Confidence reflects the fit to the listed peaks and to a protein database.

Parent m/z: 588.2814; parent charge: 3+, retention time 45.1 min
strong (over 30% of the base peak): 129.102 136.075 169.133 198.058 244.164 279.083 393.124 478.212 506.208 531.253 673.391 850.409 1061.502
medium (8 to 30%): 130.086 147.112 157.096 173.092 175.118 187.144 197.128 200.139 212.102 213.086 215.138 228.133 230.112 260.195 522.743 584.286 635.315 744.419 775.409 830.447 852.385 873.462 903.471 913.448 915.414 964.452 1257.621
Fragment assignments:
y1: 147.112
y5: 635.315
y7: 850.409
y8: 964.452
y9: 1061.502
y9^2+: 531.253
y11: 1257.621
b2: 279.083
b3: 393.124
b4: 506.208
y1-H2O: 129.102
y1-NH3: 130.086
y9-NH3^2+: 522.743
a4: 478.212
Candidate sequences:
1) M(+15.99)MNIPVPNSQEAC(+57.02)KK: tentative, 60%
2) MM(+15.99)NIPVPNSQEAC(+57.02)KK: tentative, 40%
These differ only in where the modification sits.
Protein match: Dolichyl-diphosphooligosaccharide--protein glycosyltransferase subunit 2 (MEDL_56107, A0A8S3UP20) | Protein's organism: Mytilus edulis | Precursor neutral mass: 1761.822 Da

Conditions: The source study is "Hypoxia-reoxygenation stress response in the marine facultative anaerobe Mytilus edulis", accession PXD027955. Species: Mytilus edulis. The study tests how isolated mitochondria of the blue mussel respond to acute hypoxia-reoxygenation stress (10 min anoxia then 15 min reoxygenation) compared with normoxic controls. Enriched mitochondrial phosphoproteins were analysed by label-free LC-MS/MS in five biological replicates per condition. Sample conditions: material: digestive gland mitochondria; extract: phosphoprotein enrichment; treatment: normoxic control. Proteins were digested with trypsin. MS instrument: Q Exactive.